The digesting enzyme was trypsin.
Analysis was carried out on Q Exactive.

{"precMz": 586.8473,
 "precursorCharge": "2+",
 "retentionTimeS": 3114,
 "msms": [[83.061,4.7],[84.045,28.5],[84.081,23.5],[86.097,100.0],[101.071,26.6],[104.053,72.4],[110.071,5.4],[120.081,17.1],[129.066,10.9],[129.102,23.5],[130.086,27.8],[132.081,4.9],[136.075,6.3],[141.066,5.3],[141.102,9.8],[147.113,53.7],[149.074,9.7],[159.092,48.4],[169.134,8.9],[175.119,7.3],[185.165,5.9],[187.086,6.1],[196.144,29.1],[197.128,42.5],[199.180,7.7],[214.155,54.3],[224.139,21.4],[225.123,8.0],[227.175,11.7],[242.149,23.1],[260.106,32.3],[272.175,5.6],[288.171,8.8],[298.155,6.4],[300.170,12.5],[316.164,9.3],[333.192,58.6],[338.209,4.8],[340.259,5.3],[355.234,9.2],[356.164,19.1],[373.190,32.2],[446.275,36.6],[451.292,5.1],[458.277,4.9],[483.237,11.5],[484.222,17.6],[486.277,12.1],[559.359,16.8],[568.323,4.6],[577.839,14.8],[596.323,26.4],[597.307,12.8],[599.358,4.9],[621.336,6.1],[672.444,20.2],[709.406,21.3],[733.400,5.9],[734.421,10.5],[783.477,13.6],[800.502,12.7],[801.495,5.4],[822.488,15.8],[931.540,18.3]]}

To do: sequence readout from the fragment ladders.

Precursor: m/z 586.8473; charge: 2+; neutral mass: 1171.680 Da.

The y series is read from the C-terminus and starts from water plus a proton (19.018):
y1 147.113: +128.095 = K
y2 333.192: +186.079 = W
y3 446.275: +113.083 = L/I
y4 559.359: +113.084 = L/I
y5 672.444: +113.085 = L/I
y6 800.502: +128.058 = Q
y7 931.540: +131.038 = M
Last y ion to whole peptide (MH+): 241.15 = possibly L/I + Q

b ladder, starting at 1.007 for a proton, read from the N-terminus:
b2 242.149: +241.142 = possibly L/I + Q
b3 373.190: +131.041 = M

What the steps support is <gap 241.142>MQLLLWK; they leave the rest open. I and L are not distinguished.

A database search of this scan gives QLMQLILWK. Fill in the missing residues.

241.142 = QL (calculated 241.143)
The peptide's calculated mass is 1171.679 Da.

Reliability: confident, 99%
Assigned peaks: imm(Q-NH3) at 84.045 | imm(K-NH3) at 84.081 | imm(L/I) at 86.097 | a1 at 101.071 | imm(M) at 104.053 | y1-H2O at 129.102 | y1-NH3 at 130.086 | y1 at 147.113 | imm(W) at 159.092 | int(LI-CO) at 199.180 | a2 at 214.155 | b2-H2O at 224.139 | b2-NH3 at 225.123 | int(LI) at 227.175 | b2 at 242.149 | int(MQ) at 260.106 | int(LW-CO) at 272.175 | int(LW) at 300.170 | y2-NH3 at 316.164 | y2 at 333.192 | int(LIL) at 340.259 | int(QLI) at 355.234 | b3-NH3 at 356.164 | b3 at 373.190 | y3 at 446.275 | b4-H2O at 483.237 | b4-NH3 at 484.222 | int(LMQL) at 486.277 | y4 at 559.359 | precursor-H2O²⁺ at 577.839 | b5-H2O at 596.323 | b5-NH3 at 597.307 | y5 at 672.444 | b6-H2O at 709.406 | y6-NH3 at 783.477 | y6 at 800.502 | b7-H2O at 822.488 | y7 at 931.540